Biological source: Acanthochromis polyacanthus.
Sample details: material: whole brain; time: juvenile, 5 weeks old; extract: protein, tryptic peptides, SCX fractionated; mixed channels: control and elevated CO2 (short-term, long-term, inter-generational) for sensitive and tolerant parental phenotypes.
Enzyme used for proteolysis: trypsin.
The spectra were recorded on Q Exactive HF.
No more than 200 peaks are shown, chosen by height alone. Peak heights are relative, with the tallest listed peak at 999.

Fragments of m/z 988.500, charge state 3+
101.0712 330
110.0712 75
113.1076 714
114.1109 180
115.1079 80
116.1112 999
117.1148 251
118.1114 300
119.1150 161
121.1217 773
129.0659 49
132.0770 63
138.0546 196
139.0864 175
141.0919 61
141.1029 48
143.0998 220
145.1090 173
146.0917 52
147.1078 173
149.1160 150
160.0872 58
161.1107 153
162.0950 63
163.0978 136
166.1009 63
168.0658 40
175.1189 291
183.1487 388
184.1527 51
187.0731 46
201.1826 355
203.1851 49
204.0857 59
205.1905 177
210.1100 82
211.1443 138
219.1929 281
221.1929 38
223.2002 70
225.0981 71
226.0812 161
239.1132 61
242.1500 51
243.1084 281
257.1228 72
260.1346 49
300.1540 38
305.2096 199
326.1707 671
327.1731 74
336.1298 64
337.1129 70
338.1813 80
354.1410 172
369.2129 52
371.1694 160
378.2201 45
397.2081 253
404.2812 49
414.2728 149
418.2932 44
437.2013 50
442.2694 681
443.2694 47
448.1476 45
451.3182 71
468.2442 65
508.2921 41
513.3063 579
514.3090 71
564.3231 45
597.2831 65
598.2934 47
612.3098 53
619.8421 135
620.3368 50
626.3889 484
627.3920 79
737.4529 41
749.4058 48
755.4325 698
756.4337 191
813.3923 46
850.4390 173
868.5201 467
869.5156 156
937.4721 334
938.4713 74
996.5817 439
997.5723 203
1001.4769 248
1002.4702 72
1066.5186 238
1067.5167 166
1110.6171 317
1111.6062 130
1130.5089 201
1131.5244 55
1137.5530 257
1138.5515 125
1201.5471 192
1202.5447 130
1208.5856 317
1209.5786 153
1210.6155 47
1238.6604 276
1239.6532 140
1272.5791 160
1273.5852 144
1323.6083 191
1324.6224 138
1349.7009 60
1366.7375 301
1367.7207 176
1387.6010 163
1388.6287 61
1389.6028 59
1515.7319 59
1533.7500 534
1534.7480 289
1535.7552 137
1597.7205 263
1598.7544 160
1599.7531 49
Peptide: (itraq8)-HAIELQNQQPLDAAESTNTM(ox)LYR
Confidence in the match: 0.99
Close rivals: none
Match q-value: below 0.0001 | Neutral mass: 2962.478 Da | Order not shown by the fragments: P10-L11, S16-T17, N18-L21
Annotated peaks: 116.1112 is reporter ion | 121.1217 is reporter ion | 113.1076 is reporter ion | 755.4325 is b_4 | 442.2694 is b_1 | 326.1707 is internal PLD | 513.3063 is b_2 | 1533.7500 is y_14-CH4SO | 626.3889 is b_3 | 868.5201 is b_5 | 996.5817 is b_6 | 937.4721 is y_8-CH4SO | 101.0712 is Imm-Q | 1110.6171 is b_7 | 1208.5856 is y_11-CH4SO | 1366.7375 is b_9 | 118.1114 is reporter ion | 175.1189 is y_1 | 1534.7480 is y_14-CH4SO isotope | 1238.6604 is b_8 | 1597.7205 is y_14 | 1137.5530 is y_10-CH4SO | 397.2081 is internal PLDA | 117.1148 is reporter ion | 1001.4769 is y_8 | 1066.5186 is y_9-CH4SO | 1130.5089 is y_9 | 305.2096 is cleaved tag | 1201.5471 is y_10 | 756.4337 is b_4 isotope | 1323.6083 is y_12-CH4SO | 114.1109 is reporter ion | 850.4390 is y_7-CH4SO | 1067.5167 is y_9-CH4SO isotope | 1387.6010 is y_12 | 119.1150 is reporter ion | 1272.5791 is y_11 | 869.5156 is b_5 isotope | 1209.5786 is y_11-CH4SO isotope | 414.2728 is a_1 | 1273.5852 is y_11 isotope | 1239.6532 is b_8 isotope | 1324.6224 is y_12-CH4SO isotope | 1535.7552 is y_14-CH4SO 2nd isotope | 619.8421 is b_8(2+) | 1202.5447 is y_10 isotope | 1138.5515 is y_10-CH4SO isotope | 115.1079 is reporter ion | 338.1813 is y_2 | 627.3920 is b_3 isotope | 110.0712 is Imm-H | 327.1731 is internal PLD isotope | 938.4713 is y_8-CH4SO isotope | 514.3090 is b_2 isotope | 597.2831 is internal PLDAAE | 468.2442 is internal PLDAA | 1349.7009 is b_9-NH3 | 369.2129 is b_4-H2O(2+) | 443.2694 is b_1 isotope | 813.3923 is y_6 | 378.2201 is b_4(2+) | 300.1540 is internal LDA